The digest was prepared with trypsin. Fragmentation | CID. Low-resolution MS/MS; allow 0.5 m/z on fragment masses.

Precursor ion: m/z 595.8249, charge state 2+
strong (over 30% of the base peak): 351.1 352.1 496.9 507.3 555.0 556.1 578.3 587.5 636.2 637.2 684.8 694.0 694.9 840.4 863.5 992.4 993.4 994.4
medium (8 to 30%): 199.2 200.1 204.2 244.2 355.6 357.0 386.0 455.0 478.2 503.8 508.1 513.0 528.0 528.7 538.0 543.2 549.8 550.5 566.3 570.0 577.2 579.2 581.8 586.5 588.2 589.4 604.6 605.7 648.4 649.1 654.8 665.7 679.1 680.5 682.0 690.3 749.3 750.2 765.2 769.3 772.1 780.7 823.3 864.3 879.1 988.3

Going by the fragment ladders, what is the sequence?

Since the precursor at m/z 595.8249 has charge 2+, its neutral mass is 1189.635 Da.

Take water plus a proton (19.018) as the start and read the y series from the C-terminus:
y2 204.2: +185.2 = tentatively A + N, or G + K/Q, order unknown
y3 351.1: +146.9 = F
y 507.3: +156.2 = tentatively R, or G + V, order unknown
y 636.2: +128.9 = E
y 749.3: +113.1 = L/I
y 863.5: +114.2 = N
y 992.4: +128.9 = E
Whole peptide (MH+) minus the last y ion: 198.2 = tentatively P + T, or V + V, order unknown

We read the b series from the N-terminus, starting from a proton (1.007):
b2 199.2: +198.2 = tentatively P + T, or V + V, order unknown
b 840.4: +641.2 = an unread stretch
Delta mass, final b ion to full peptide (MH+ minus water): 332.2 = an unread stretch

Putting the steps together: <gap 198.2>ENLE<gap 156.2>F<gap 185.2>. This is not a full sequence. I and L are not distinguished.

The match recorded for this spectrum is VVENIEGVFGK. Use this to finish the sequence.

198.2: VV, 198.137 by calculation
156.2: GV, 156.090 by calculation
185.2: GK, 185.116 by calculation
Calculated mass 1189.634 Da; observed 1189.635 Da.

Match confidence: 99%
Fragment annotation: 199.2 = b2+ | 204.2 = y2+ | 351.1 = y3+ | 496.9 = y9++ | 507.3 = y5+ | 636.2 = y6+ | 637.2 = y6+ 13C | 749.3 = y7+ | 823.3 = b8-NH3+ | 840.4 = b8+ | 863.5 = y8+ | 992.4 = y9+